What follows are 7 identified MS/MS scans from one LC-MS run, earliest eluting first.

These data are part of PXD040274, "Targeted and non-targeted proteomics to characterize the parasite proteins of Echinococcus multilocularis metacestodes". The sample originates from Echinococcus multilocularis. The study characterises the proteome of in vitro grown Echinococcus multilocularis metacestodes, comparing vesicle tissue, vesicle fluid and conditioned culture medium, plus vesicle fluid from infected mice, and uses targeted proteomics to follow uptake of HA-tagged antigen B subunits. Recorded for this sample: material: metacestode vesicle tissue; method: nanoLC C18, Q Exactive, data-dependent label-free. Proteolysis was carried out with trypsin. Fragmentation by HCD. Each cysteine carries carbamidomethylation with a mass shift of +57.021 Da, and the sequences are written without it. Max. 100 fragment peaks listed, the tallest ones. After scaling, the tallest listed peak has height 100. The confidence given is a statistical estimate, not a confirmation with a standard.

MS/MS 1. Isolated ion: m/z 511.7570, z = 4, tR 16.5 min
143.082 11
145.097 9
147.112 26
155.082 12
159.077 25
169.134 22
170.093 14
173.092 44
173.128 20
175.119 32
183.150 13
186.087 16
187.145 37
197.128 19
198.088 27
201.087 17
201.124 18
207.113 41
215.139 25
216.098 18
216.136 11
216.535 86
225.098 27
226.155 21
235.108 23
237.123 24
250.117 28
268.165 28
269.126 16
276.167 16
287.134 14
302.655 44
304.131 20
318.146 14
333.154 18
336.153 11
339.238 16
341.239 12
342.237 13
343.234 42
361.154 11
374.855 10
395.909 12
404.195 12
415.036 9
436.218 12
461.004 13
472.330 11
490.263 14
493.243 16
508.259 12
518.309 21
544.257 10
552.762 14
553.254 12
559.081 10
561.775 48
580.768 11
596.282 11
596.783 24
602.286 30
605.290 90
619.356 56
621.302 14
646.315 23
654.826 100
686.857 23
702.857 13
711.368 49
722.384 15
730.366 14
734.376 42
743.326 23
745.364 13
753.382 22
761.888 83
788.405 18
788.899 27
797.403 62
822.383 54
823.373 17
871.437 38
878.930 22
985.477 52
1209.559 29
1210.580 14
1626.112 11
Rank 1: AGGTYATIVSHNHDTNKTR at M+1, probability 99%
Modified residues: none
Molecular formula: C85H135N29O30
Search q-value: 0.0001
Measured neutral mass: 2042.999 Da (M+1 peak)
Fragment assignments: 145.097: internal AT-CO, 155.082: internal AT-H2O, 159.077: internal GT, 173.092: internal AT, 175.119: y1, 186.087: b3, 187.145: internal TI-CO, 197.128: internal TI-H2O, 198.088: internal TN-H2O, 207.113: internal YA-CO, 215.139: internal TI, 216.098: internal TN, 225.098: internal SH, 235.108: internal YA, 269.126: b4-H2O, 276.167: y2, 287.134: b4, 318.146: internal TYA-H2O, 336.153: internal TYA, 374.855: y9+++, 436.218: y7++, 493.243: y8++, 508.259: y13+++, 518.309: y4, 552.762: y9-H2O++, 553.254: y9-NH3++, 561.775: y9++, 596.282: y10-H2O++, 596.783: y10-NH3++, 605.290: y10++, 619.356: y5, 646.315: b13-H2O++, 654.826: y11++, 702.857: y12-NH3++, 711.368: y12++, 734.376: y6, 753.382: y13-NH3++, 761.888: y13++, 788.405: y14-H2O++, 788.899: y14-NH3++, 797.403: y14++, 871.437: y7, 878.930: y15++, 985.477: y8, 1209.559: y10

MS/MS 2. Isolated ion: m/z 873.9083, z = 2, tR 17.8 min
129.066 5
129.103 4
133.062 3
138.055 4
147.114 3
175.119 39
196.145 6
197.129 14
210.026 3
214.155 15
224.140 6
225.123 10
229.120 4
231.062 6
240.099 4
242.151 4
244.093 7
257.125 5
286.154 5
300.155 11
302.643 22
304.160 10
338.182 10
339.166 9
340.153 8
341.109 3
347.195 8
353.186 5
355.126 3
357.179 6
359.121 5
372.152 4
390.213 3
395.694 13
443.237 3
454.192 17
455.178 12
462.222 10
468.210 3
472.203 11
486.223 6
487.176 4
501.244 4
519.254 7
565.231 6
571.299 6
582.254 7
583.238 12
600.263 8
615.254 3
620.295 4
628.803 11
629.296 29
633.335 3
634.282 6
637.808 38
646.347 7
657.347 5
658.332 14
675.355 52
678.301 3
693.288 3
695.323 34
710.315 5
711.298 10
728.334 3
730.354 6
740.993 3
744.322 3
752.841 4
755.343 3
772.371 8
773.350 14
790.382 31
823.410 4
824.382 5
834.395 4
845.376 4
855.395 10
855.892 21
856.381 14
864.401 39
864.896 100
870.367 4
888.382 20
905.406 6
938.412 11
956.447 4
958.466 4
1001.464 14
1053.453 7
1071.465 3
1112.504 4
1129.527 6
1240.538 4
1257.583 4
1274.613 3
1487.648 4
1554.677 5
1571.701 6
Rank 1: QLDDQQLDDSQRER at M+1, probability 99%
Modified residues: none
Molecular formula: C68H112N24O30
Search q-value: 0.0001
Measured neutral mass: 1745.802 Da (M+1 peak)
Fragment assignments: 175.119: y1, 214.155: a2, 224.140: b2-H2O, 225.123: b2-NH3, 229.120: internal LD, 231.062: internal DD, 242.151: b2, 244.093: internal DQ, 257.125: internal QQ, 286.154: y2-H2O, 304.160: y2, 339.166: b3-H2O, 340.153: b3-NH3, 357.179: b3, 359.121: internal DDQ, 372.152: internal DQQ, 443.237: y3-NH3, 454.192: b4-H2O, 455.178: b4-NH3, 472.203: b4, 487.176: internal DDQQ, 501.244: y8-NH3++, 571.299: y4-NH3, 582.254: b5-H2O, 583.238: b5-NH3, 600.263: b5, 628.803: y10-H2O++, 629.296: y10-NH3++, 637.808: y10++, 657.347: y5-H2O, 658.332: y5-NH3, 675.355: y5, 695.323: y11++, 710.315: b6-H2O, 711.298: b6-NH3, 728.334: b6, 744.322: y12-NH3++, 752.841: y12++, 772.371: y6-H2O, 773.350: y6-NH3, 790.382: y6, 823.410: b7-H2O, 824.382: b7-NH3, 864.401: precursor-H2O++, 864.896: precursor-NH3++, 888.382: y7-NH3, 905.406: y7, 938.412: b8-H2O, 956.447: b8, 1001.464: y8-NH3, 1053.453: b9-H2O, 1071.465: b9, 1129.527: y9-NH3, 1257.583: y10-NH3, 1274.613: y10, 1487.648: y12-NH3, 1554.677: b13-NH3, 1571.701: b13

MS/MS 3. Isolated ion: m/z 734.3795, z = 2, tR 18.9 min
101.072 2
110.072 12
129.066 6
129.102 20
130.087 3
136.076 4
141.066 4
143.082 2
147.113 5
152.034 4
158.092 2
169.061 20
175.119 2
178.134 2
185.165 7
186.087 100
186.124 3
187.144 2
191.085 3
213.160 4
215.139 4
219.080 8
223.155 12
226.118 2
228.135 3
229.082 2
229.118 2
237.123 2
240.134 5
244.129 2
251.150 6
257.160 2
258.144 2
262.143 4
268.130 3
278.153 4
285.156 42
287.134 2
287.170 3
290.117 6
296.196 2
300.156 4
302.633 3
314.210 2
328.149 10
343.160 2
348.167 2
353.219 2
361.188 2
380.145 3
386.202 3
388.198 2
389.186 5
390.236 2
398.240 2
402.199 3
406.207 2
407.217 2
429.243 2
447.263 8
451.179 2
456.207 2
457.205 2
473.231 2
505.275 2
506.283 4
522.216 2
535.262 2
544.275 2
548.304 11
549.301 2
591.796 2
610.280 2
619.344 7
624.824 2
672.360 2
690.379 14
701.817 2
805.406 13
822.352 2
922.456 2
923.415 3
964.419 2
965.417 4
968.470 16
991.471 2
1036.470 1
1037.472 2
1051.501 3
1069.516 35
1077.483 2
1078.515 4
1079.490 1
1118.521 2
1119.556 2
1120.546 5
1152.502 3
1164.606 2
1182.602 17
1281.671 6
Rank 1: GQVITYDAATGKDK at M+1, probability 99%
Modified residues: none
Molecular formula: C63H103N17O23
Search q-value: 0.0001
Measured neutral mass: 1466.744 Da (M+1 peak)
Fragment assignments: 101.072: imm. Q, 129.102: y1-H2O, 130.087: y1-NH3, 136.076: imm. Y, 143.082: internal AA, 147.113: y1, 158.092: a2, 169.061: b2-NH3, 185.165: internal VI-CO, 186.087: b2, 186.124: internal GK, 187.144: internal IT-CO, 213.160: internal VI, 215.139: internal IT, 228.135: internal QV, 244.129: y2-H2O, 257.160: a3, 262.143: y2, 268.130: b3-NH3, 285.156: b3, 287.170: internal TGK, 296.196: internal VIT-H2O, 314.210: internal VIT, 380.145: internal TYD, 390.236: y3, 398.240: b4, 402.199: internal TGKD, 429.243: y4-H2O, 535.262: y10++, 548.304: y5, 619.344: y6, 690.379: y7, 805.406: y8, 968.470: y9, 1051.501: y10-H2O, 1069.516: y10, 1182.602: y11, 1281.671: y12

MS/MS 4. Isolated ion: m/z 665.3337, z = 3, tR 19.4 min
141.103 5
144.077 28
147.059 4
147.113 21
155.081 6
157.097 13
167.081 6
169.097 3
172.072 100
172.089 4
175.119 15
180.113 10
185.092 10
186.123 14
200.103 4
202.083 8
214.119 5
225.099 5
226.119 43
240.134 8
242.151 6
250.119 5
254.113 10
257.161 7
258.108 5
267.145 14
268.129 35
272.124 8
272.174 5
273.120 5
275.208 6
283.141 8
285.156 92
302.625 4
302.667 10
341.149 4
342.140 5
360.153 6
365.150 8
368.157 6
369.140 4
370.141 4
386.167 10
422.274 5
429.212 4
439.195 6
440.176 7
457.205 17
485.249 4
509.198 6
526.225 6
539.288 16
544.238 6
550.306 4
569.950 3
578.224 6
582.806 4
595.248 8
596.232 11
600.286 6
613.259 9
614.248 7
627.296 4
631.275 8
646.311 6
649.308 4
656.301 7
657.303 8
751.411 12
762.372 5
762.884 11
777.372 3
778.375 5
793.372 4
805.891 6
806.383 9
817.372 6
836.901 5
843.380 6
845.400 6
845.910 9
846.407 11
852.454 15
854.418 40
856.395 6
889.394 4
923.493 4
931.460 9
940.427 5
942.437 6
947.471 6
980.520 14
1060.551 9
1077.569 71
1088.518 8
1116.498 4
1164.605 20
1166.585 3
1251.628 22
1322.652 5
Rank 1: NGLPSSNASSPGATSNQFKK at M+2, probability 99%
Modified residues: none
Molecular formula: C83H134N26O31
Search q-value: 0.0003
Measured neutral mass: 1992.979 Da (M+2 peak)
Fragment assignments: 144.077: a2, 147.113: y1, 155.081: internal PG, 157.097: internal PS-CO, 167.081: internal PS-H2O, 172.072: b2, 185.092: internal PS, 202.083: internal SN, 226.119: internal PGA, 254.113: internal PSS-H2O, 257.161: a3, 267.145: b3-H2O, 268.129: b3-NH3, 272.124: internal PSS, 273.120: internal SNA, 275.208: y2, 285.156: b3, 360.153: internal SSNA, 386.167: internal PSSN, 422.274: y3, 457.205: internal PSSNA, 539.288: y10++, 544.238: internal PSSNAS, 569.950: y17+++, 582.806: y11++, 751.411: y6, 762.372: y15++, 805.891: y16++, 845.910: y17-NH3++, 846.407: y17-NH3++ iso1, 852.454: y7, 854.418: y17++, 923.493: y8, 980.520: y9, 1060.551: y10-NH3, 1077.569: y10, 1164.605: y11, 1251.628: y12, 1322.652: y13

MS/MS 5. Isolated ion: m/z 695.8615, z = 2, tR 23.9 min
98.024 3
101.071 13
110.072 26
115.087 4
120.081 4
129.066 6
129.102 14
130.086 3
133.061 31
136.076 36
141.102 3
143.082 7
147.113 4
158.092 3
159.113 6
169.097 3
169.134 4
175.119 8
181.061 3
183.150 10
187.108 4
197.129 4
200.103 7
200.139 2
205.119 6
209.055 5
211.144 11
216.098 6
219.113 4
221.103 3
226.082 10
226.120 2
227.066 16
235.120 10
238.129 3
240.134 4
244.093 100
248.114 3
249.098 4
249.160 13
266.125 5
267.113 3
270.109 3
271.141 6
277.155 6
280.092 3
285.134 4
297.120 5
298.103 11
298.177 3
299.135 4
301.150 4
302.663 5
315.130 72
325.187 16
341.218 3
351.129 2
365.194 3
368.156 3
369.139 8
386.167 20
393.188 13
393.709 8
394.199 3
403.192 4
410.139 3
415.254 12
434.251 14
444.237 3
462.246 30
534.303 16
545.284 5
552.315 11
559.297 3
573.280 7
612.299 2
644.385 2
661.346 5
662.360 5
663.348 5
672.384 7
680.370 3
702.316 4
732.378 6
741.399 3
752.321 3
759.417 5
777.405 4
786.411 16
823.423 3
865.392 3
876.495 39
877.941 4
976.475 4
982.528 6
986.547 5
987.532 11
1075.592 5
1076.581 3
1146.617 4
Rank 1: DQAAQPVQHPISV at M+1, probability 99%
Modified residues: none
Molecular formula: C60H96N18O20
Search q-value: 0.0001
Measured neutral mass: 1389.708 Da (M+1 peak)
Fragment assignments: 101.071: imm. Q, 110.072: imm. H, 115.087: internal AA-CO, 143.082: internal AA, 169.134: internal PV-CO, 183.150: internal PI-CO, 187.108: y2-H2O, 197.129: internal PV, 200.103: internal QA, 205.119: y2, 211.144: internal PI, 216.098: a2, 226.082: b2-H2O, 226.120: internal QP, 227.066: b2-NH3, 235.120: internal HP, 238.129: internal QH-CO, 244.093: b2, 266.125: internal QH, 271.141: internal QAA, 297.120: b3-H2O, 298.103: b3-NH3, 298.177: internal PIS, 315.130: b3, 325.187: internal QPV, 365.194: internal VQH, 368.156: b4-H2O, 369.139: b4-NH3, 386.167: b4, 415.254: y4, 462.246: internal PVQH, 534.303: y5-H2O, 552.315: y5, 559.297: internal PVQHP, 662.360: y6-H2O, 663.348: y6-NH3, 672.384: internal PVQHPI, 680.370: y6, 876.495: y8, 986.547: y9-H2O, 987.532: y9-NH3, 1075.592: y10, 1146.617: y11

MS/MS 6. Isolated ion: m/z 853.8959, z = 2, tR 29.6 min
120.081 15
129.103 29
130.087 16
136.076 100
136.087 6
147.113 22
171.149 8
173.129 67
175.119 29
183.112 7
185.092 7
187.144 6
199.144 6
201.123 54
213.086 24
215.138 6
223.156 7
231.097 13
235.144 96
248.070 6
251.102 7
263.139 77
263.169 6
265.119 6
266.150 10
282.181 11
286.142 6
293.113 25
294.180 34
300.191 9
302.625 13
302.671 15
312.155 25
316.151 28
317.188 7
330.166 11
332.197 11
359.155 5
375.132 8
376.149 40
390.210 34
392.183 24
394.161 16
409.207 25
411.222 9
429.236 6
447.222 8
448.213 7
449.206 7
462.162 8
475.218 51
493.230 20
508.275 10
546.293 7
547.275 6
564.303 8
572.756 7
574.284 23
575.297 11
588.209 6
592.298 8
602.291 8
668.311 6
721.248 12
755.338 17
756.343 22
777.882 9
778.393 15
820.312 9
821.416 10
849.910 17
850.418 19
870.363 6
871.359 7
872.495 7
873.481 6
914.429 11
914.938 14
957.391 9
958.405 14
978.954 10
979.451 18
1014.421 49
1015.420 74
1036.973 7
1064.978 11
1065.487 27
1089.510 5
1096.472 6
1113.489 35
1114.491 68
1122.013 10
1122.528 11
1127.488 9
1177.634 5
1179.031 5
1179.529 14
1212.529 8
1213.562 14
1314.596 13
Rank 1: VYETVVGSDSCVDFK at M+2, probability 99%
Modified residues: only the fixed ones
Molecular formula: C74H113N17O27S
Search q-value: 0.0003
Measured neutral mass: 1705.777 Da (M+2 peak)
Fragment assignments: 120.081: imm. F, 129.103: y1-H2O, 130.087: y1-NH3, 136.076: imm. Y, 147.113: y1, 235.144: a2, 263.139: b2, 282.181: internal TVV-H2O, 294.180: y2, 300.191: internal TVV, 312.155: internal ETV-H2O, 330.166: internal ETV, 359.155: internal VGSD, 375.132: internal CVD, 376.149: internal YET-H2O, 392.183: b3, 394.161: internal YET, 409.207: y3, 429.236: internal ETVV, 462.162: internal DSCV, 475.218: b4-H2O, 493.230: b4, 508.275: y4, 564.303: a5, 574.284: b5-H2O, 592.298: b5, 668.311: y5, 755.338: y6, 756.343: y6 iso1, 870.363: y7, 871.359: y7 iso1, 957.391: y8, 1014.421: y9, 1015.420: y9 iso1, 1096.472: y10-NH3, 1113.489: y10, 1114.491: y10 iso1

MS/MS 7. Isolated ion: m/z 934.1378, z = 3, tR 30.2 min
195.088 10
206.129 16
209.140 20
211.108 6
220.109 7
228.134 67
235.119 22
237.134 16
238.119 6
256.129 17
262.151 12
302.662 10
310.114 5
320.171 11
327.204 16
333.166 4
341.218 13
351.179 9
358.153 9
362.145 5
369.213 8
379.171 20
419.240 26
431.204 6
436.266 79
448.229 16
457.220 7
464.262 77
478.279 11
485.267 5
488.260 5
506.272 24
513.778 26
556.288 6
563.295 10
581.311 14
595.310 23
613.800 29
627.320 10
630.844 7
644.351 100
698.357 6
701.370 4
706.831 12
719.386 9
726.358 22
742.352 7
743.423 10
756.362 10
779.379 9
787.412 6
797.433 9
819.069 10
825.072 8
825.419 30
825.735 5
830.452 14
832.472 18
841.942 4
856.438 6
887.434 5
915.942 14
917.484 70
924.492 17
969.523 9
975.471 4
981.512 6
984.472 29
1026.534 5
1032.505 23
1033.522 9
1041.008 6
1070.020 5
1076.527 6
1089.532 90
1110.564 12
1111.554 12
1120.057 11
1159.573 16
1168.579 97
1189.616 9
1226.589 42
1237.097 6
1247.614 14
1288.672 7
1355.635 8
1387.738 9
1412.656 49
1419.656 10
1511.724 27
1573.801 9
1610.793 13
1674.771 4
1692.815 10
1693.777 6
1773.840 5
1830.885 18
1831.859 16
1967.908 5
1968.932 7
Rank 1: LNVHPSAIHGYVVGEHGDSSVPVWSR at M+1, probability 99%
Modified residues: none
Molecular formula: C125H187N37O37
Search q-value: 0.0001
Measured neutral mass: 2799.392 Da (M+1 peak)
Fragment assignments: 195.088: internal HG, 209.140: internal VH-CO, 211.108: b2-NH3, 228.134: b2, 235.119: internal HP, 237.134: internal VH, 238.119: internal PSA-H2O, 256.129: internal PSA, 262.151: y2, 310.114: internal HGD, 327.204: b3, 351.179: internal NVH, 358.153: internal HGY, 369.213: internal PSAI, 431.204: y3-NH3, 436.266: a4, 448.229: y3, 457.220: internal HGYV, 464.262: b4, 485.267: b9++, 506.272: internal PSAIH, 513.778: b10++, 563.295: internal PSAIHG, 595.310: b11++, 613.800: y11++, 627.320: y5-NH3, 644.351: y5, 701.370: b7-H2O, 706.831: y13++, 719.386: b7, 743.423: y6, 756.362: y14++, 787.412: b15++, 825.072: y23+++, 830.452: y7, 832.472: b8, 887.434: y16++, 915.942: y17++, 917.484: y8, 969.523: b9, 975.471: y18-H2O++, 984.472: y18++, 1026.534: b10, 1032.505: y9, 1041.008: y19++, 1070.020: b21-NH3++, 1076.527: y20++, 1089.532: y10, 1111.554: y21-NH3++, 1120.057: y21++, 1159.573: y22-H2O++, 1168.579: y22++, 1189.616: b11, 1226.589: y11, 1237.097: y23++, 1288.672: b12, 1355.635: y12, 1387.738: b13, 1412.656: y13, 1511.724: y14, 1573.801: b15, 1610.793: y15, 1773.840: y16, 1830.885: y17, 1967.908: y18